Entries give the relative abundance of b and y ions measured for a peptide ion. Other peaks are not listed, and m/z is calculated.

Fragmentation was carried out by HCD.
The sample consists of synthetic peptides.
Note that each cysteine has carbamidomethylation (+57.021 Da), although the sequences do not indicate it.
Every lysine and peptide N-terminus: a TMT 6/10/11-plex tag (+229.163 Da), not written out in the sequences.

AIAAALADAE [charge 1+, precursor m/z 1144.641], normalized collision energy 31
301.207(0.30)[b1] 414.291(0.39)[b2] 485.328(0.51)[b3] 556.366(0.70)[b4] 627.403(1.00)[b5]
740.487(0.63)[b6] 811.524(0.26)[b7] 926.551(0.54)[b8] 997.588(0.12)[b9]

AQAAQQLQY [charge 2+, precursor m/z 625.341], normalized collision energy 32
182.081(0.08)[y1] 301.207(0.02)[b1] 310.140(0.08)[y2] 423.224(0.02)[y3] 429.266(0.12)[b2]
500.303(0.51)[b3] 571.340(0.77)[b4] 699.399(0.63)[b5] 827.457(1.00)[b6] 940.541(0.34)[b7]
1068.600(0.02)[b8]

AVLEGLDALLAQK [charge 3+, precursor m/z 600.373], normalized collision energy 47
301.207(0.32)[b1] 376.276(0.71)[y1] 400.276(0.62)[b2] 401.273(0.08)[y5^2+] 504.334(0.47)[y2]
513.360(0.54)[b3] 575.371(0.64)[y3] 642.402(0.63)[b4] 688.456(0.25)[y4] 699.424(1.00)[b5]
700.422(0.31)[y11^2+] 812.508(0.07)[b6] 927.535(0.78)[b7] 998.572(0.21)[b8]

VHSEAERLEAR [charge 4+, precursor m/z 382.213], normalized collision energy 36
175.119(0.40)[y1] 233.652(0.29)[b2^2+] 246.156(0.34)[y2] 277.168(0.08)[b3^2+] 322.696(0.17)[y5^2+]
329.239(1.00)[b1] 341.690(0.08)[b4^2+] 346.856(0.01)[b7^3+] 375.199(0.21)[y3] 377.208(0.05)[b5^2+]
387.217(0.06)[y6^2+] 399.871(0.04)[y10^3+] 422.735(0.51)[y7^2+] 427.565(0.01)[b9^3+] 441.730(0.02)[b6^2+]
466.298(0.18)[b2] 487.257(0.24)[y8^2+] 488.283(0.26)[y4] 530.773(0.47)[y9^2+] 553.330(0.03)[b3]
599.302(0.11)[y10^2+] 682.372(0.03)[b4]

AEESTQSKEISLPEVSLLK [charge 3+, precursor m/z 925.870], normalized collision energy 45
301.207(0.40)[b1] 376.276(1.00)[y1] 430.250(0.46)[b2] 489.360(0.51)[y2] 559.292(0.44)[b3]
602.444(0.21)[y3] 646.325(0.31)[b4] 660.364(0.25)[b8^2+] 689.476(0.36)[y4] 724.885(0.72)[b9^2+]
747.372(0.21)[b5] 781.427(0.32)[b10^2+] 788.544(0.18)[y5] 824.943(0.36)[b11^2+] 875.431(0.31)[b6]
881.485(0.13)[b12^2+] 917.587(0.14)[y6] 962.463(0.21)[b7] 994.533(0.06)[b14^2+] 1014.640(0.38)[y7]
1087.583(0.02)[b16^2+] 1127.724(0.03)[y8] 1214.756(0.04)[y9] 1319.721(0.05)[b8] 1327.840(0.02)[y10]
1448.763(0.09)[b9] 1561.847(0.03)[b10] 1648.879(0.02)[b11]

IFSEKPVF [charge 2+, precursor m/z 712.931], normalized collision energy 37
265.155(0.03)[y2] 343.254(0.96)[b1] 362.207(0.13)[y3] 490.323(0.35)[b2] 532.331(1.00)[b5^2+]
577.355(0.19)[b3] 580.858(0.21)[b6^2+] 630.392(0.59)[b7^2+] 706.397(0.48)[b4] 719.465(0.38)[y4]
848.508(0.08)[y5] 935.540(0.25)[y6] 1063.655(0.06)[b5] 1082.608(0.43)[y7]

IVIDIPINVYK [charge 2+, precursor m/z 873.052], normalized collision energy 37
343.254(0.39)[b1] 376.276(0.32)[y1] 442.323(0.38)[b2] 481.797(0.02)[y6^2+] 538.339(0.03)[y7^2+]
539.339(0.27)[y2] 555.407(0.15)[b3] 638.407(0.10)[y3] 670.434(1.00)[b4] 752.450(0.16)[y4]
783.518(0.35)[b5] 865.534(0.03)[y5] 880.570(0.02)[b6] 962.587(0.57)[y6] 993.655(0.02)[b7]
1075.671(0.17)[y7] 1107.698(0.03)[b8] 1190.698(0.07)[y8] 1206.766(0.04)[b9] 1303.782(0.06)[y9]
1369.829(0.02)[b10] 1402.851(0.06)[y10]

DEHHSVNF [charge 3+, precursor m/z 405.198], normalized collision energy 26
166.086(0.43)[y1] 280.129(0.05)[y2] 306.153(0.02)[b3^2+] 345.197(0.13)[b1] 374.682(0.53)[b4^2+]
418.198(1.00)[b5^2+] 467.733(0.22)[b6^2+] 474.240(0.17)[b2] 524.754(0.84)[b7^2+] 611.299(0.77)[b3]
748.358(0.09)[b4]

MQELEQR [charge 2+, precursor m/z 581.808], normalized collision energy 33
175.119(0.36)[y1] 303.178(1.00)[y2] 361.211(0.15)[b1] 432.220(0.02)[y3] 489.269(0.08)[b2]
545.304(0.15)[y4] 618.312(0.28)[b3] 674.347(0.03)[y5] 731.396(0.17)[b4] 802.405(0.07)[y6]
860.439(0.36)[b5] 988.497(0.06)[b6]

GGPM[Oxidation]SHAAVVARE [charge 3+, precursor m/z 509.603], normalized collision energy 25
344.213(0.10)[b2] 375.199(0.21)[y3] 406.700(0.77)[b6^2+] 426.738(0.22)[y8^2+] 442.218(0.80)[b7^2+]
470.254(0.15)[y9^2+] 474.267(0.28)[y4] 477.737(0.57)[b8^2+] 527.271(0.25)[b9^2+] 573.336(0.38)[y5]
576.805(0.11)[b10^2+] 588.301(0.18)[b4] 644.373(1.00)[y6] 675.333(0.20)[b5] 715.410(0.95)[y7]
852.469(0.04)[y8] 939.501(0.05)[y9]

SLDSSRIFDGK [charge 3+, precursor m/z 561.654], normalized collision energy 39
317.202(0.11)[b1] 376.276(0.08)[y1] 430.286(0.09)[b2] 433.297(1.00)[y2] 438.243(0.28)[b6^2+]
482.793(0.02)[y6^2+] 494.785(0.03)[b7^2+] 526.309(0.03)[y7^2+] 545.313(0.65)[b3] 548.324(0.36)[y3]
568.319(0.05)[b8^2+] 569.825(0.79)[y8^2+] 625.833(0.75)[b9^2+] 627.338(0.05)[y9^2+] 632.345(0.12)[b4]
654.343(0.02)[b10^2+] 683.880(0.06)[y10^2+] 695.393(0.30)[y4] 719.377(0.06)[b5] 808.477(0.12)[y5]